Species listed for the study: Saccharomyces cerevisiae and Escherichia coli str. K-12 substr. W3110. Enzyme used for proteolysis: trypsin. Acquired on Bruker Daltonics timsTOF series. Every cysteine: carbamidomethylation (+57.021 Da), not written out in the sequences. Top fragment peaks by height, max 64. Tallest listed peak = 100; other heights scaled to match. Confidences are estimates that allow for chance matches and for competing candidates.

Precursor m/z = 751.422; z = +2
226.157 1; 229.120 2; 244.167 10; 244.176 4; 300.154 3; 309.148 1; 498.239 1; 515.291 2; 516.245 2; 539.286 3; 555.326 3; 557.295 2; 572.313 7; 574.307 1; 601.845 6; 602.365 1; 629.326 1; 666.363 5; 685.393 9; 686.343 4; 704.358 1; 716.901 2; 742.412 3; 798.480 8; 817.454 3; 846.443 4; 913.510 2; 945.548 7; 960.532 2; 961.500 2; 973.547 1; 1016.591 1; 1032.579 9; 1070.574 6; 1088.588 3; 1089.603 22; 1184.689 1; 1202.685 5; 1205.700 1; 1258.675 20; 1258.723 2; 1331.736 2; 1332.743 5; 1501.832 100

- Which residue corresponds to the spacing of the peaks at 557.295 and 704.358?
  The gap comes to 147.063. The residue that fits is phenylalanine (F), residue mass 147.068.

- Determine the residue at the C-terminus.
  Lysine, K.

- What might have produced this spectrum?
  AVEIGSFLLGRDPK
P(correct): 0.99

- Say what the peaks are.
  {"y2": 244.17, "b3": 300.15, "y4": 515.29, "b6-H2O": 539.29, "b6": 557.30, "y5": 572.31, "y11^2+": 601.85, "y12^2+": 666.36, "y6": 685.39, "b7-H2O": 686.34, "b7": 704.36, "p-H2O^2+": 742.41, "y7": 798.48, "y8": 945.55, "y9": 1032.58, "y10": 1089.60, "y11": 1202.69, "b12": 1258.68, "y12": 1331.74, "p": 1501.83}